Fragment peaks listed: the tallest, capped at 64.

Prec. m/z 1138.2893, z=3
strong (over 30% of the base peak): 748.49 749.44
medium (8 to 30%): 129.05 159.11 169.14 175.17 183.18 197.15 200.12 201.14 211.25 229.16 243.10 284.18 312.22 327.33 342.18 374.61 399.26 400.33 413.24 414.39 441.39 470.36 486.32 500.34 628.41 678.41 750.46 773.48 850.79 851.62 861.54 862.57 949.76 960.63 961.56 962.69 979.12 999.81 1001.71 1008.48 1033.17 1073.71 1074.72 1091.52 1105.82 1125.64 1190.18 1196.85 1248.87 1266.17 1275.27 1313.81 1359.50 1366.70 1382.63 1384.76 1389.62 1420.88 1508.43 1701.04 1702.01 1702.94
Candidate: DLLGPTVSLTQAAFTPVPVDTSQIVLPPHLER isolated at M+1 (0.85); other (0.15)
Backbone bonds with an ion: 12 of 31
From protein: Ryanodine receptor 2 (Ryr2, E9Q401)
Position in protein: 849-880
Neutral mass: 3411.846 Da (M+1 peak)
Order not fixed by the main ion series: D1-L2, P5-Q11, A13-F14, T15-V17, P18-Q23, P27-E31
Fragment ions: y1 175.17; y6 748.49; y7 861.54; y8 960.63; y9 1073.71; y15 1701.04; y18++ 999.81; b2 229.16; b3 342.18; b4 399.26; b11 1125.64; b12 1196.85; b7-H2O 678.41; b28-H2O++ 1420.88; a2 201.14; y6 isotope 749.44; y7 isotope 862.57; y8 isotope 961.56; y15 isotope 1702.01

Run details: The sample was obtained from Mus musculus. Conditions of this sample: strain: Swiss; material: brain synaptic membrane fraction; time: postnatal day 15; extract: immunoprecipitation, on-bead tryptic digest. Peptides were produced with trypsin as the protease. The instrument was Orbitrap Fusion Lumos, and the fragmentation method was HCD. Low-resolution MS/MS; allow 0.5 m/z on fragment masses.